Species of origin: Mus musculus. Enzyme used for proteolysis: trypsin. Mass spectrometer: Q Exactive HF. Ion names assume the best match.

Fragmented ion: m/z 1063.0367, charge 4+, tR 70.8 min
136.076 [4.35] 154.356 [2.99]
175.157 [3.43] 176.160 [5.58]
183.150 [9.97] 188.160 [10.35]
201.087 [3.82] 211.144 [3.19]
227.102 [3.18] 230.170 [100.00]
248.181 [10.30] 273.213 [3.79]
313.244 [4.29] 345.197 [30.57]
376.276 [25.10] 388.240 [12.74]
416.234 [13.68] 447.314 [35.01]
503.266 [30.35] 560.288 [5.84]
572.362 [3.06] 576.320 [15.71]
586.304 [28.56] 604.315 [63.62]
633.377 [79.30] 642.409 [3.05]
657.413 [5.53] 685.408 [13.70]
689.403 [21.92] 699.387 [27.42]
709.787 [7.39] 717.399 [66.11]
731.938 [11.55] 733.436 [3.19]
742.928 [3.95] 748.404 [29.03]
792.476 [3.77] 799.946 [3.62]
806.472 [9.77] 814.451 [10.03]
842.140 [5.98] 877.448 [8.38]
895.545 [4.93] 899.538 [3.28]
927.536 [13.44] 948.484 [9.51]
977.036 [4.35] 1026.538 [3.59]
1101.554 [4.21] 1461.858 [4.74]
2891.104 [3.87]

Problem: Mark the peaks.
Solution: 230.170 intact tag, 633.377 y4, 717.399 b5, 604.315 b4, 447.314 y2, 345.197 b1, 503.266 b3, 748.404 y5, 586.304 b4-H2O, 699.387 b5-H2O, 376.276 y1, 689.403 a5, 576.320 a4, 685.408 int PETK(tmt), 416.234 b2, 927.536 b7, 388.240 a2, 814.451 b6, 183.150 int IP-CO, 806.472 b11(2+), 948.484 y7, 877.448 y6, 842.140 b17(3+), 895.545 int PIPETK(tmt), 977.036 b14(2+), 201.087 int AE, 899.538 a7, 211.144 int IP, 227.102 int PE, 572.362 int DVK(tmt)

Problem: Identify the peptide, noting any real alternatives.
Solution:
1. (tmt)-DASTIPIPETK(tmt)PEDVK(tmt)DEC(cam)NMENAEN(deam)GEAK(tmt): 99%

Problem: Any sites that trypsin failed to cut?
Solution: The enzyme failed to cut after K16, giving a count of 1.